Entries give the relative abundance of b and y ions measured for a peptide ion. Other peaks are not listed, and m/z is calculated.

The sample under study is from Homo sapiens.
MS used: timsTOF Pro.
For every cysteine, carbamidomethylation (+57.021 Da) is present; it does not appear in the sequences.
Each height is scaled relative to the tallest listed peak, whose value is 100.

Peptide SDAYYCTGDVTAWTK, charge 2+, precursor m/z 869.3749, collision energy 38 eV
203.066 28 b2
248.160 19 y2
274.103 100 b3
434.240 35 y3
437.167 34 b4
505.277 18 y4
600.230 38 b5
606.325 14 y5
705.393 10 y6
760.261 11 b6
820.420 12 y7
861.308 17 b7
877.441 57 y8
978.489 5 y9
1033.357 11 b9
1132.425 15 b10
1138.520 25 y10
1233.473 15 b11
1301.583 22 y11
1464.646 12 y12

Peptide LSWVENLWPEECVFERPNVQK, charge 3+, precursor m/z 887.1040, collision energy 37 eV
387.203 52 b3
486.271 41 b4
488.283 44 y4
585.336 27 y5
615.314 36 b5
703.348 36 y11^2+
729.357 18 b6
741.437 37 y6
816.396 100 y13^2+
842.441 27 b7
870.479 53 y7
909.436 53 y14^2+
965.978 51 y15^2+
1017.548 36 y8
1022.999 28 y16^2+
1028.520 14 b8
1086.515 44 b17^2+
1087.520 43 y17^2+
1137.055 53 y18^2+
1230.094 61 y19^2+
1276.647 14 y10
1631.785 28 y13

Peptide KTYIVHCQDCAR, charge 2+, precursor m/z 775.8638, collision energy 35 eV
506.297 100 b4
605.366 76 b5
742.425 93 b6
809.303 90 y6
946.362 52 y7
1422.625 38 y11

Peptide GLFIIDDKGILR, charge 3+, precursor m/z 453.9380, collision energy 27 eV
288.203 18 y2
351.219 40 y6^2+
401.287 25 y3
408.732 30 y7^2+
431.265 22 b4
458.309 36 y4
465.274 36 y8^2+
521.816 9 y9^2+
586.404 100 y5
595.351 23 y10^2+
701.430 20 y6
774.403 3 b7
816.457 31 y7
929.541 28 y8

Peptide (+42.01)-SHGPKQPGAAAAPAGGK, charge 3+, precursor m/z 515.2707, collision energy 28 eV
451.728 54 b9^2+
500.283 65 y6
522.765 100 b11^2+
549.278 38 b5
571.320 62 y7
642.328 42 b14^2+
642.357 35 y8
677.337 22 b6
713.394 32 y9

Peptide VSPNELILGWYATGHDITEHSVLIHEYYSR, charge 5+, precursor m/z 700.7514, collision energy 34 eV
425.214 50 y3
427.693 74 y6^2+
588.278 41 y4
590.311 28 y9^2+
633.828 81 y10^2+
640.330 34 b6
717.320 100 y5
753.414 55 b7
819.917 25 b15^2+
854.379 65 y6
873.944 49 y14^2+
923.520 33 b9
967.463 51 y7
1028.498 52 y17^2+
1080.547 57 y8
1114.540 73 y19^2+

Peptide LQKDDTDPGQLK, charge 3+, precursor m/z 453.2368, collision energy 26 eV
260.197 77 y2
370.245 100 b3
445.277 26 y4
485.272 45 b4
542.330 73 y5
701.346 26 b6
873.431 35 y8

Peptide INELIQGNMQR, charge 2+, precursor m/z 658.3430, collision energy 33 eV
357.177 82 b3
434.218 21 y3
470.261 70 b4
548.261 50 y4
583.345 83 b5
605.282 100 y5
733.341 68 y6
768.425 65 b7
846.425 51 y7
959.509 60 y8
1013.508 35 b9
1088.552 39 y9

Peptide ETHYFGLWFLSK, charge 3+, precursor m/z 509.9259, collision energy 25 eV
347.229 92 y3
368.158 68 b6^2+
678.288 79 b5
680.377 50 y5
735.310 100 b6
848.394 65 b7

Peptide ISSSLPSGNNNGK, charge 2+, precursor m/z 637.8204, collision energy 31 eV
318.177 100 y3
375.187 73 b4
603.284 12 y6
690.317 30 y7
787.369 57 y8
1074.517 28 y11

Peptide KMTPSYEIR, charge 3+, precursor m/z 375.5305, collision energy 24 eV
260.143 77 b2
288.203 63 y2
290.658 79 y4^2+
361.190 54 b3
417.246 100 y3
458.243 50 b4
545.275 44 b5
580.309 58 y4
667.341 65 y5
708.339 6 b6

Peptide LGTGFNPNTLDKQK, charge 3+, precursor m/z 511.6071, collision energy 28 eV
272.160 13 b3
275.171 64 y2
316.192 65 y5^2+
329.182 56 b4
403.266 100 y3
472.264 49 y8^2+
476.250 27 b5
518.293 64 y4
529.285 24 y9^2+
590.293 89 b6
602.820 37 y10^2+
629.825 52 b12^2+
631.330 25 y11^2+
631.377 56 y5
681.854 36 y12^2+
710.365 65 y13^2+
732.425 27 y6
801.389 26 b8
846.468 29 y7
943.521 72 y8
1057.564 48 y9

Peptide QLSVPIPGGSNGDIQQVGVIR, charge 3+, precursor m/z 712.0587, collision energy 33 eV
242.150 14 b2
288.203 14 y2
329.182 18 b3
387.271 20 y3
428.250 80 b4
444.293 94 y4
456.785 37 y8^2+
525.303 48 b5
542.809 19 y10^2+
543.361 58 y5
599.831 19 y11^2+
638.387 40 b6
671.420 53 y6
735.440 19 b7
748.894 68 y15^2+
792.461 8 b8
799.478 100 y7
805.436 21 y16^2+
849.483 10 b9
853.963 24 y17^2+
903.497 21 y18^2+
912.562 12 y8
936.515 15 b10
1027.589 14 y9
1050.558 12 b11
1084.611 16 y10
1198.654 3 y11
1222.606 15 b13
1335.690 25 b14
1342.707 9 y13
1496.782 6 y15

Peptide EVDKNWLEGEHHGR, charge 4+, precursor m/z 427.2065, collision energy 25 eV
232.140 100 y2
346.665 62 y6^2+
369.199 37 y3
411.186 56 y7^2+
467.728 47 y8^2+
472.240 24 b4
506.258 31 y4
560.768 24 y9^2+
617.789 37 y10^2+
635.301 29 y5
692.322 52 y6
821.365 38 y7
934.449 17 y8